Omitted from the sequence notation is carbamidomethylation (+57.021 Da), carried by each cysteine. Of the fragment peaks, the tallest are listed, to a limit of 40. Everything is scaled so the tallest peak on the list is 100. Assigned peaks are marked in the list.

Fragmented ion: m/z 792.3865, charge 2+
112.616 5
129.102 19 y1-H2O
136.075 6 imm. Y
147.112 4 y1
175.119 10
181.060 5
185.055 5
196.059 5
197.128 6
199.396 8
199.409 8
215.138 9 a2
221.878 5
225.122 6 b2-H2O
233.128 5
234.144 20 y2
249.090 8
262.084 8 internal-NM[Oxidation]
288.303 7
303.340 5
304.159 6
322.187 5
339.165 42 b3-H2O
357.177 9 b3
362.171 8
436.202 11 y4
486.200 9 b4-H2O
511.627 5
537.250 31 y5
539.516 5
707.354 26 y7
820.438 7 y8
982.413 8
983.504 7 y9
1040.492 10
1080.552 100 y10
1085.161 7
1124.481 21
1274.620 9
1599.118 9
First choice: ELNM[Oxidation]PYLGLTSDSK
Assignment confidence: confident, 99%
Modifications: oxidation on M4
Elemental formula: C68H110N16O25S
Error: +2.3 ppm
Share of listed intensity explained: 64%
Bonds covered: 9 of 13

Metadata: The material is from Schistosoma mansoni. The sample: material: esophageal fragment of adult worm; time: adult, 45 days after mouse infection. For digestion, trypsin was used. Instrument for these spectra: Q Exactive HF.